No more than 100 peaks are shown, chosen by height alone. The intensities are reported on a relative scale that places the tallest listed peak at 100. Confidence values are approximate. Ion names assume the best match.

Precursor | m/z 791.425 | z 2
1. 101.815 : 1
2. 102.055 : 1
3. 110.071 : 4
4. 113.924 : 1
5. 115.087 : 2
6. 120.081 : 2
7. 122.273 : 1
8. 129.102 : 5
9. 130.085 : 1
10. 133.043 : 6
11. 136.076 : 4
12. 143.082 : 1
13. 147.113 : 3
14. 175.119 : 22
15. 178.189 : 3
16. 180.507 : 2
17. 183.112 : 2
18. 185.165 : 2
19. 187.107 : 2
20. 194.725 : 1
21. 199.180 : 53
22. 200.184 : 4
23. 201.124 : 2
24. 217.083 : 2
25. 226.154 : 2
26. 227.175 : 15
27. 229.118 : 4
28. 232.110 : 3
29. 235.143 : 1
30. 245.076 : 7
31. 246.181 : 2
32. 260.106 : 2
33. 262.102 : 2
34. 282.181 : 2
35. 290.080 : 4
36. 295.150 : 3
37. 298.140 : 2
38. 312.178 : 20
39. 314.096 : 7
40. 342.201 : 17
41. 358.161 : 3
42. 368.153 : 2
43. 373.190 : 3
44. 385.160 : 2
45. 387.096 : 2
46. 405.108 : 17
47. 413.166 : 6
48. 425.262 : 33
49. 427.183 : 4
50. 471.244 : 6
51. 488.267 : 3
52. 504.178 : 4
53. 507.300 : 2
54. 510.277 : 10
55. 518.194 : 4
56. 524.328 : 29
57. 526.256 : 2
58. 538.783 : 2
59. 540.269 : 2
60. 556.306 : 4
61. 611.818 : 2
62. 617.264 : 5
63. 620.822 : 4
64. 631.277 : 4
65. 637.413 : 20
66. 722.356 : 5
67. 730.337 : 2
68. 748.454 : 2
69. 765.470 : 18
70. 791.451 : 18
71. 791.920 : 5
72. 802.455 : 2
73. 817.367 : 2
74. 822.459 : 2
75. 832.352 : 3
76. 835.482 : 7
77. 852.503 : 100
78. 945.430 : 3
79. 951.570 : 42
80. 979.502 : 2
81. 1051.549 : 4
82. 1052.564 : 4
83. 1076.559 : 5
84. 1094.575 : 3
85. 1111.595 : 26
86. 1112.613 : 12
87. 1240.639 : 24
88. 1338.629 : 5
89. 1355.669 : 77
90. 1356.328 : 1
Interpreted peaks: 175.119 is y1 +R | 312.178 is y2 +H | 425.262 is y3 +L | 524.328 is y4 +V | 637.413 is y5 +I | 765.470 is y6 +Q | 852.503 is y7 +S | 951.570 is y8 +V | 1111.595 is y9 +C[+57.0215] | 556.306 is y9²⁺ | 1240.639 is y10 +E | 620.822 is y10²⁺ | 1355.669 is y11 +D | 227.175 is b2 +LI | 342.201 is b3 +D | 471.244 is b4 +E | 631.277 is b5 +C[+57.0215] | 730.337 is b6 +V | 817.367 is b7 +S | 945.430 is b8 +Q | 295.150 is y2-NH3 | 507.300 is y4-NH3 | 835.482 is y7-NH3 | 1094.575 is y9-NH3 | 611.818 is y10-H2O²⁺ | 1338.629 is y11-NH3 | 199.180 is a2 | 187.107 is int(VS) | 201.124 is int(ID-CO) | 217.083 is int(DE-CO) | 229.118 is int(ID) | 232.110 is int(C[+57.0215]V-CO) | 245.076 is int(DE) | 260.106 is int(C[+57.0215]V) | 290.080 is int(EC[+57.0215]) | 358.161 is int(IDE) | 387.096 is int(DEC[+57.0215]-H2O) | 405.108 is int(DEC[+57.0215]) | 504.178 is int(DEC[+57.0215]V) | 102.055 is imm E | 110.071 is imm H | 133.043 is imm C(cam) | 200.184 is a2+i
Candidates:
- LIDEC[+57.0215]VSQIVLHR (99%)
Modifications: carbamidomethylation on C5 | Theoretical neutral mass: 1580.8345 Da | Share of listed intensity explained: 79% | Bonds covered: 11 of 12 | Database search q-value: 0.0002 | Neutral mass: 1580.835 Da

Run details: Proteins were subjected to digestion with trypsin. MS/MS acquired on Orbitrap Fusion Lumos.